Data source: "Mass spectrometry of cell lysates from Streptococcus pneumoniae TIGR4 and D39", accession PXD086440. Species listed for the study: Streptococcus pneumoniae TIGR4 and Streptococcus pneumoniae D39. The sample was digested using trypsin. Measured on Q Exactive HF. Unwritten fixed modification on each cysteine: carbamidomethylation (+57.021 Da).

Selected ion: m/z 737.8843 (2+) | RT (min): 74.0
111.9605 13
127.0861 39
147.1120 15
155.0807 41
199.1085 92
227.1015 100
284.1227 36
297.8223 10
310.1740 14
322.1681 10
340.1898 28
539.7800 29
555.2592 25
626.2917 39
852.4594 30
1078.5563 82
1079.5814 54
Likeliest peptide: IGPEPEILANMYK (prob. 80%) / LGPEPEILANMYK (prob. 15%)
These differ only by I and L, which have the same mass.
Neutral mass: 1473.754 Da
Peak labels, assuming the first: {"147.1120": "y1", "284.1227": "internal-GPE", "310.1740": "y2", "539.7800": "y9^2", "555.2592": "y4", "626.2917": "y5", "852.4594": "y7", "1078.5563": "y9"}